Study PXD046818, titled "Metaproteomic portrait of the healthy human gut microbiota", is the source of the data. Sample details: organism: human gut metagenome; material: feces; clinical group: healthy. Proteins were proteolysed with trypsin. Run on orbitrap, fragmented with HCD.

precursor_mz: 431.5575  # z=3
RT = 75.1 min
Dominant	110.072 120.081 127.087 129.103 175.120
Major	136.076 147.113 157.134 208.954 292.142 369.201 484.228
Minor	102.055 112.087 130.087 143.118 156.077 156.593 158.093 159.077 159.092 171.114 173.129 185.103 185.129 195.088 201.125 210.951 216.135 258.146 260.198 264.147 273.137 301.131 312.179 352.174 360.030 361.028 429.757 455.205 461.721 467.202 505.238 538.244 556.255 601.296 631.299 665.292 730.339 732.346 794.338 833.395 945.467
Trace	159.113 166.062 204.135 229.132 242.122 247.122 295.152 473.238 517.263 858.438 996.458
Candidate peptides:
* AIVSKEEM[Oxidation]VDR | probable
Mods: oxidation on M8 | Elemental formula: C53H93N15O20S | Precursor mass error: +5.0 ppm | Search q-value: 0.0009
Annotated peaks: imm. E (102.055); imm. R-NH3 (112.087); a2 (157.134); y1-NH3 (158.093); y1 (175.120); b2 (185.129); y7²⁺ (461.721); y8-CH4SO²⁺ (473.238); y8²⁺ (505.238); y5-CH4SO (601.296); y5 (665.292); y6-CH4SO (730.339); y6 (794.338); y7-CH4SO (858.438); y8-CH4SO (945.467)